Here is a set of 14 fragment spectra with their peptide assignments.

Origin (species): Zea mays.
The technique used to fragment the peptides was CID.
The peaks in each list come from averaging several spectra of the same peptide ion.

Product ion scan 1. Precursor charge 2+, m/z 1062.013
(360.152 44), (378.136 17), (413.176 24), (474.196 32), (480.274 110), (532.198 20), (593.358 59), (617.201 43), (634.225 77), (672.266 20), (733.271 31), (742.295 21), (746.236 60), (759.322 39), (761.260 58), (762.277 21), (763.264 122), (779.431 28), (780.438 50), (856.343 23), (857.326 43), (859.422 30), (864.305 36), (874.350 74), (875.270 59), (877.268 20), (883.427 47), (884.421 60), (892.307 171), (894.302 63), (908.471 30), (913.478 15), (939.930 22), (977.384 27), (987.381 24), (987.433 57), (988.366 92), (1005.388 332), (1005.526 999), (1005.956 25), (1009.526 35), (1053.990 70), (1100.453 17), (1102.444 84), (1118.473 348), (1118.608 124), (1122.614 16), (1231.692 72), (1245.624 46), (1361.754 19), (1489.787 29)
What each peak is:
480.274  y4
593.358  y5 +L
779.431  y6 +W
908.471  y7 +E
1005.526  y8 +P
1118.608  y9 +I
1231.692  y10 +L
1489.787  y12 +EE
939.930  y15++ +DNC[Carbamidomethyl]
360.152  b3 +IMD
474.196  b4 +N
634.225  b5 +C[Carbamidomethyl]
763.264  b6 +E
892.307  b7 +E
1005.388  b8 +L
1118.473  b9 +I
617.201  b5-NH3
746.236  b6-NH3
875.270  b7-NH3
987.381  b8-H2O
988.366  b8-NH3
1100.453  b9-H2O
864.305  a7
977.384  a8
413.176  internal PEW
532.198  internal C[Carbamidomethyl]EEL
Top hit: IMDNC[Carbamidomethyl]EELIPEWLSFVK
Conf.: 99%
Also possible: -
Intensity explained: 75%
Bond coverage: 12 of 16
Order not shown by the fragments: I1-M2, S14-K17

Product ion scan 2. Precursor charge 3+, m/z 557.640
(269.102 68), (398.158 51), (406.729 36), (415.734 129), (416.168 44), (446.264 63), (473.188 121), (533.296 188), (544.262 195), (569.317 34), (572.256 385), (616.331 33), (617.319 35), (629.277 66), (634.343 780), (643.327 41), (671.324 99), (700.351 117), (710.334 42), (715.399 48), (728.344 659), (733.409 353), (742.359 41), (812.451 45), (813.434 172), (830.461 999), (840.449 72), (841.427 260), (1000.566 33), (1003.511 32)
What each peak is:
446.264  y4
533.296  y5 +S
634.343  y6 +T
733.409  y7 +V
830.461  y8 +P
415.734  y8++
1000.566  y10 +GI
269.102  b2 +HM
416.168  b3 +F
473.188  b4 +G
572.256  b5 +V
671.324  b6 +V
728.344  b7 +G
841.427  b8 +I
616.331  y6-H2O
617.319  y6-NH3
715.399  y7-H2O
812.451  y8-H2O
813.434  y8-NH3
406.729  y8-H2O++
398.158  b3-H2O
710.334  b7-H2O
544.262  a5
643.327  a6
700.351  a7
569.317  internal PVTSLA
Top hit: HMFGVVGIPVTSLASR
Conf.: 99%
Also possible: -
Intensity explained: 96%
Bond coverage: 11 of 15
Order not shown by the fragments: H1-M2, L13-R16

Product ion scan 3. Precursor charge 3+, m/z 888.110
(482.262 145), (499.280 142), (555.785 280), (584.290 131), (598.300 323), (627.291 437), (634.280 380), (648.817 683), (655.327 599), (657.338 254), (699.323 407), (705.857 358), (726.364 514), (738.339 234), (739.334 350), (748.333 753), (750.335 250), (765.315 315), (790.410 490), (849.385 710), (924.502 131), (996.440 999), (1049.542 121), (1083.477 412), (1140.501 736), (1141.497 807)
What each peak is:
634.280  y5
748.333  y6 +N
849.385  y7 +T
996.440  y8 +F
1083.477  y9 +S
1140.501  y10 +G
627.291  y11++ +L
598.300  b7
655.327  b8 +G
726.364  b9 +A
739.334  y13-H2O++
1141.497  y10 iso1
Top hit: IAEAAAAGAAVDVGELLGSFTNDLAC[Carbamidomethyl]R
Conf.: 90%
Also possible: -
Intensity explained: 64%
Bond coverage: 10 of 26
Order not shown by the fragments: I1-A7, A10-L16, D23-R27

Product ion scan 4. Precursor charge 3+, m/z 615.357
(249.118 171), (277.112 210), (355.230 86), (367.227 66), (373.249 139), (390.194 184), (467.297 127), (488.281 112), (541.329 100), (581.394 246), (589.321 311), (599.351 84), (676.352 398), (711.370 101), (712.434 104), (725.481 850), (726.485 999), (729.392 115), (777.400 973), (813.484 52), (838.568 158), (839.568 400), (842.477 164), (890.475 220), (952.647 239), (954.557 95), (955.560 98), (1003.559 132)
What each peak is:
373.249  y3 +VVR
488.281  y4 +D
589.321  y5 +T
676.352  y6 +S
777.400  y7 +T
890.475  y8 +I
1003.559  y9 +L
581.394  b5
712.434  b6 +M
954.557  b8 +EL
355.230  internal LLQ
955.560  b8 iso1
Top hit: IILLQMELITSTDVVR
Conf.: 99%
Also possible: -
Intensity explained: 42%
Bond coverage: 9 of 15
Order not shown by the fragments: I1-Q5, V14-R16

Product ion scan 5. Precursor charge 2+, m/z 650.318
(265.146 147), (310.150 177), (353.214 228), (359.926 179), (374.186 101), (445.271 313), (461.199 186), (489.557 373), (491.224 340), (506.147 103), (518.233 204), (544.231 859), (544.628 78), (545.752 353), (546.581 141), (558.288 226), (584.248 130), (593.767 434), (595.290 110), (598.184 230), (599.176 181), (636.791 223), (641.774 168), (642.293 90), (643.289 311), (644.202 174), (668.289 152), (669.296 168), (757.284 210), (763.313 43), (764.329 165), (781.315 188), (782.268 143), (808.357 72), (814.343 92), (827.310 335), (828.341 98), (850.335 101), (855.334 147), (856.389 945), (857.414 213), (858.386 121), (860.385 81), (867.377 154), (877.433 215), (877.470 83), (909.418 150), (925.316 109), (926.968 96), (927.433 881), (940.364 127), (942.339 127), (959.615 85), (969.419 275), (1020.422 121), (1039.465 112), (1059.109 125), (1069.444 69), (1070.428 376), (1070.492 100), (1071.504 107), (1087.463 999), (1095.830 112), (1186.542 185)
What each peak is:
445.271  y4
856.389  y7 +NC[Carbamidomethyl]H
927.433  y8 +A
1087.463  y9 +C[Carbamidomethyl]
544.231  y9++
1186.542  y10 +V
593.767  y10++
855.334  b7
1039.465  b9 +LA
1070.428  y9-NH3
506.147  internal C[Carbamidomethyl]ANC[Carbamidomethyl]
Top hit: IVC[Carbamidomethyl]ANC[Carbamidomethyl]HLANK
Conf.: 99%
Also possible: -
Intensity explained: 38%
Bond coverage: 6 of 10
Organism: Zea mays
Order not shown by the fragments: N5-H7, L8-A9, N10-K11

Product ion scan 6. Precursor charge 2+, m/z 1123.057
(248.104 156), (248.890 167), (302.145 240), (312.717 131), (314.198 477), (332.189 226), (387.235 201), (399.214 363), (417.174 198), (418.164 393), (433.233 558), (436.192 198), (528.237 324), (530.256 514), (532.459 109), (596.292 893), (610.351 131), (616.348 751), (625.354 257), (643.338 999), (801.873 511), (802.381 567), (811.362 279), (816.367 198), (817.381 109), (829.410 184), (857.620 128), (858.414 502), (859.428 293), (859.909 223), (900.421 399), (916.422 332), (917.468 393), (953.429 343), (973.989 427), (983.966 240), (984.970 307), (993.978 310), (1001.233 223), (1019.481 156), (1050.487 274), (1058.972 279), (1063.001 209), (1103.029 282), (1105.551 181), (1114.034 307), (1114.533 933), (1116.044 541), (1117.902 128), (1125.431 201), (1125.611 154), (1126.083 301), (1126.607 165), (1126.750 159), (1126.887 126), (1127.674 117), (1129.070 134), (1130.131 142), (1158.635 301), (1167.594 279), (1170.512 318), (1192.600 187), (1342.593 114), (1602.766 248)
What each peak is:
332.189  y4
433.233  y5 +T
596.292  y6 +Y
816.367  y8 +GY
953.429  y9 +H
801.873  y16++
858.414  y17++ +L
302.145  b3 +IMG
530.256  b5 +LD
643.338  b6 +L
983.966  b19-H2O++
1114.034  p-H2O++
1114.533  p-NH3++
399.214  internal GLDL
417.174  internal MGLD
436.192  internal PSGGH
802.381  y16++ iso1
817.381  y8 iso1
Top hit: IMGLDLPSGGHLTHGYYTAGGK
Conf.: 90%
Also possible: -
Intensity explained: 41%
Bond coverage: 8 of 21
Order not shown by the fragments: I1-G3, L4-D5, P7-T13, G15-Y16, A19-K22

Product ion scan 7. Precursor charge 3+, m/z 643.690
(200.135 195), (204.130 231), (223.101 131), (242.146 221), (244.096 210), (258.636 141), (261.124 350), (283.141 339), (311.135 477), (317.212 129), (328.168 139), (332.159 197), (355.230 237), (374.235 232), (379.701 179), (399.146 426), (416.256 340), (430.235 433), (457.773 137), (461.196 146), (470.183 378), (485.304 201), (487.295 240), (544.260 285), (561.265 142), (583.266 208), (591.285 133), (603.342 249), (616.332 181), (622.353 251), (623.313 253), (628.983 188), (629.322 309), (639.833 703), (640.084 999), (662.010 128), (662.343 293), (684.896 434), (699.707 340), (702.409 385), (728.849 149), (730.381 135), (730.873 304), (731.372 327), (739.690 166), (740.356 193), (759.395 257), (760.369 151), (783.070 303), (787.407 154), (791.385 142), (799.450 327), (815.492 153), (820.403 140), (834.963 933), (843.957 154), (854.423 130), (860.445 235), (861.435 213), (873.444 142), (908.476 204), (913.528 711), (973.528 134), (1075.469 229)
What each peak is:
204.130  y2 +GK
374.235  y4 +LG
913.528  y9
684.896  y13++
799.450  y16++ +SAA
908.476  y18++ +M[Oxidation]A
261.124  b2 +IM[Oxidation]
332.159  b3 +A
561.265  b6 +SAA
834.963  b16++
622.353  p-CH4SO+++
328.168  internal PMV
Top hit: IM[Oxidation]ASAAPMVKPVTLELGGK
Conf.: 90%
Also possible: -
Intensity explained: 24%
Bond coverage: 8 of 18
Organism: Zea mays
Order not shown by the fragments: S4-A6, P7-K10, P11-E15, G18-K19

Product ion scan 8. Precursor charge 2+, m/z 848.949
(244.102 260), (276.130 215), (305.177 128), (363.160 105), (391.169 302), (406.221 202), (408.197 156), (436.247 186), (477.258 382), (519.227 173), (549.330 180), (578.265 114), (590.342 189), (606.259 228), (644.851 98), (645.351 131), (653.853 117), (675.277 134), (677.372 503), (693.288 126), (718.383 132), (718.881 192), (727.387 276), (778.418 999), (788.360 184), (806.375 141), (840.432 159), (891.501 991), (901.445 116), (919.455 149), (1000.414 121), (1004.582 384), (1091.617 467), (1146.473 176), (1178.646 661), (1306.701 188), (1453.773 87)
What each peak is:
305.177  y3 +TGK
406.221  y4 +T
477.258  y5 +A
590.342  y6 +I
677.372  y7 +S
778.418  y8 +T
891.501  y9 +L
1004.582  y10 +L
1091.617  y11 +S
1178.646  y12 +S
1306.701  y13 +Q
653.853  y13++
1453.773  y14 +F
727.387  y14++
244.102  b2 +GW
391.169  b3 +F
519.227  b4 +Q
606.259  b5 +S
693.288  b6 +S
806.375  b7 +L
919.455  b8 +L
644.851  y13-H2O++
718.383  y14-H2O++
675.277  b6-H2O
788.360  b7-H2O
901.445  b8-H2O
578.265  a5
276.130  internal FQ
363.160  internal FQS
645.351  y13-H2O++ iso1
718.881  y14-H2O++ iso1
Top hit: GWFQSSLLTSIATTGK
Conf.: 99%
Also possible: -
Intensity explained: 90%
Bond coverage: 12 of 15
Order not shown by the fragments: G1-W2, T14-K16

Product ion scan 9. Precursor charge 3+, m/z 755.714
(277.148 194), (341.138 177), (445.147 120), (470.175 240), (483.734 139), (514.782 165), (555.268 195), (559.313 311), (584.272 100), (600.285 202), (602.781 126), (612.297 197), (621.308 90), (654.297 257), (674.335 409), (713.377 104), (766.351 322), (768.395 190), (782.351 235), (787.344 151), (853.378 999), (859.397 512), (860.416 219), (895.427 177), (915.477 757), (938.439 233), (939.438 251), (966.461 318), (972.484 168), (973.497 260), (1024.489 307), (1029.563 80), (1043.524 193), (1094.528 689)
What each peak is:
766.351  y6
853.378  y7 +S
966.461  y8 +L
483.734  y8++
1094.528  y10 +AG
938.439  y17++
277.148  b2 +IY
859.397  b7
972.484  b8 +L
1043.524  b9 +A
602.781  y11-H2O++
341.138  internal PQD
470.175  internal PQDE
654.297  internal PQDELA
Top hit: IYLPQDELAQAGLSDEDIFK
Conf.: 99%
Also possible: -
Intensity explained: 50%
Bond coverage: 9 of 19
Organism: Zea mays
Order not shown by the fragments: I1-Y2, P4-E7, A11-G12, D15-K20

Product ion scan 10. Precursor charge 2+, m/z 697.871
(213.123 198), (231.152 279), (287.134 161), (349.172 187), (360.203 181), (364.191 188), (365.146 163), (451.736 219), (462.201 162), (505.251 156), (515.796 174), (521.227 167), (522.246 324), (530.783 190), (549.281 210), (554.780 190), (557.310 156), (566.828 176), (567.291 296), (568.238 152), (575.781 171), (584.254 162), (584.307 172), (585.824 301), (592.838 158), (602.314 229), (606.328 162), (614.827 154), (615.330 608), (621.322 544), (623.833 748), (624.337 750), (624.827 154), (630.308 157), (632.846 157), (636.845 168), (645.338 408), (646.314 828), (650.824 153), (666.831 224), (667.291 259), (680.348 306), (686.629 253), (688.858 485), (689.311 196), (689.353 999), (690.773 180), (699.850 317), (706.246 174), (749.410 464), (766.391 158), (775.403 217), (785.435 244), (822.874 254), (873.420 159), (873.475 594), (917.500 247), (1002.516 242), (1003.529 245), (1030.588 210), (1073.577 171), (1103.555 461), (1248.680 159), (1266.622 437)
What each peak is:
365.146  y3 +TNM
646.314  y6 +PAL
873.475  y8 +VK
1002.516  y9 +E
1103.555  y10 +T
1266.622  y11 +Y
522.246  b4
621.322  b5 +V
749.410  b6 +K
917.500  b8 +PA
1030.588  b9 +L
515.796  b9++
557.310  b10-H2O++
614.827  b11-NH3++
688.858  p-H2O++
689.353  p-NH3++
1003.529  y9 iso1
Top hit: KYTEVKPALTNM
Conf.: 99%
Also possible: -
Intensity explained: 38%
Bond coverage: 8 of 11
Order not shown by the fragments: P7-A8, T10-M12

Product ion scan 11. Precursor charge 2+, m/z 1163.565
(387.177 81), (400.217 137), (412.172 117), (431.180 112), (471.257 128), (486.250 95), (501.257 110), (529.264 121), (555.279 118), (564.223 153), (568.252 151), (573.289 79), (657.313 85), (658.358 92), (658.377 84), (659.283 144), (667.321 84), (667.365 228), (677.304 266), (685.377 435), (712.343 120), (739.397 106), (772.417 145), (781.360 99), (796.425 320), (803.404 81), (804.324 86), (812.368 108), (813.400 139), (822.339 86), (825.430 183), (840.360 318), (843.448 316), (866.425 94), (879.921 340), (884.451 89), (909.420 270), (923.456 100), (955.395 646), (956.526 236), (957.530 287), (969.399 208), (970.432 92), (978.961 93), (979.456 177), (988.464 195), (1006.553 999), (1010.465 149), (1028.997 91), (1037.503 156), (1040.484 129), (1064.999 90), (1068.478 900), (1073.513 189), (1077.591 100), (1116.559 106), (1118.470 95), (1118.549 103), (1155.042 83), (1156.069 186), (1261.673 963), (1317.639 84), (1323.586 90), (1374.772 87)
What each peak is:
568.252  y5
667.321  y6 +V
781.360  y7 +N
909.420  y9 +GA
1010.465  y10 +T
501.257  b5
685.377  b7 +AI
772.417  b8 +S
843.448  b9 +A
956.526  b10 +L
1116.559  b11 +C[Carbamidomethyl]
555.279  b6-NH3
667.365  b7-H2O
825.430  b9-H2O
1155.042  p-NH3++
387.177  internal SEVA
Top hit: ISSVNAISALC[Carbamidomethyl]EATGANVSEVAY
Conf.: 99%
Also possible: -
Intensity explained: 23%
Bond coverage: 11 of 22
Order not shown by the fragments: I1-N5, A6-I7, E12-A13, G15-A16, S19-Y23

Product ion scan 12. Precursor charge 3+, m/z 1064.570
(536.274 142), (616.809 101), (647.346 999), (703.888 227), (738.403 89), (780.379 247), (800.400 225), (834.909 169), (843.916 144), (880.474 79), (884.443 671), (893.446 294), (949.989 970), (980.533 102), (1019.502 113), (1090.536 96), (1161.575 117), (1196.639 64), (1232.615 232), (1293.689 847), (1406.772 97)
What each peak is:
1196.639  y12
1293.689  y13 +P
647.346  y13++
1406.772  y14 +L
703.888  y14++
980.533  y20++
780.379  b7
1019.502  b10 +PAA
1090.536  b11 +A
1161.575  b12 +A
1232.615  b13 +A
616.809  b13++
800.400  b17++
843.916  b18++ +S
893.446  b19++ +V
949.989  b20++ +L
834.909  b18-H2O++
884.443  b19-H2O++
Top hit: HVTLEEAPAAAAAPAQASVLPPGAPTEELAAIK
Conf.: 90%
Also possible: -
Intensity explained: 95%
Bond coverage: 10 of 32
Order not shown by the fragments: H1-A7, P8-A10, P14-A17, P22-K33

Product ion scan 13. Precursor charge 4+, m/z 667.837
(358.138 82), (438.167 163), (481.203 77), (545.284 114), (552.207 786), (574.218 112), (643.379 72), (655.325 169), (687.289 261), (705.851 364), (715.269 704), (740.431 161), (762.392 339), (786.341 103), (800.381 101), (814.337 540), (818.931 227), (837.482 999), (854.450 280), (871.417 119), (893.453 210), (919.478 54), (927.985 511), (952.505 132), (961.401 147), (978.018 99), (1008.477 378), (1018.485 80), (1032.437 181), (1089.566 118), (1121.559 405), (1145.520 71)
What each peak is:
643.379  y6
740.431  y7 +P
837.482  y8 +P
952.505  y9 +D
1089.566  y10 +H
545.284  y10++
655.325  y12++ +GY
705.851  y13++ +T
762.392  y14++ +L
818.931  y15++ +L
854.450  y16++ +A
927.985  y17++ +F
438.167  b4
552.207  b5 +N
715.269  b6 +Y
358.138  b6++
814.337  b7 +V
961.401  b8 +F
481.203  b8++
1032.437  b9 +A
1145.520  b10 +L
919.478  y17-NH3++
786.341  a7
Top hit: HN[Deamidated]GQNYVFALLTGYHDPPAGVQIR
Conf.: 90%
Also possible: HNGQ[Deamidated]NYVFALLTGYHDPPAGVQIR - 5%
The peaks do not settle the modification site.
Intensity explained: 78%
Bond coverage: 14 of 23
Order not shown by the fragments: H1-Q4, G13-Y14, A19-R24

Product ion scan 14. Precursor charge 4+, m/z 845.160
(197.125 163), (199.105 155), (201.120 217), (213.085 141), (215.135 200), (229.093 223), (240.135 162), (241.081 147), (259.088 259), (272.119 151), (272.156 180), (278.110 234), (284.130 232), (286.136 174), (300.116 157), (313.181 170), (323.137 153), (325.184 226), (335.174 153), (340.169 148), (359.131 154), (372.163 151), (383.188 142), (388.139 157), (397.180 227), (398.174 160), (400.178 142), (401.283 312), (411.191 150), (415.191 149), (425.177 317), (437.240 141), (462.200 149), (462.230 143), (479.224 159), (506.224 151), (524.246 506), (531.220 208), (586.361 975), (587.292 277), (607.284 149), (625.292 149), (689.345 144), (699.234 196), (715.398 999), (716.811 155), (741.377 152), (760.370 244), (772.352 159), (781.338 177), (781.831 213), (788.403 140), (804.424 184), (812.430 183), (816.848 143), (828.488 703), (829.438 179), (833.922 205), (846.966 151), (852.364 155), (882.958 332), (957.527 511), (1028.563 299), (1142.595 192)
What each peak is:
401.283  y3 +LIR
586.361  y5 +GQ
715.398  y6 +E
828.488  y7 +L
957.527  y8 +E
1028.563  y9 +A
1142.595  y10 +N
788.403  y14++
278.110  b3 +GYG
425.177  b4 +F
524.246  b5 +V
625.292  b6 +T
772.352  b7 +F
607.284  b6-H2O
397.180  a4
201.120  internal VT
229.093  internal NN
241.081  internal EE-H2O
259.088  internal EE
272.119  internal EAA
272.156  internal VAT
313.181  internal AAVA
Top hit: GYGFVTFSSEEEVEAAVATFNNAELEGQLIR
Conf.: 90%
Also possible: -
Intensity explained: 50%
Bond coverage: 13 of 30
Order not shown by the fragments: G1-G3, S8-V17, A18-N21, G27-Q28, L29-R31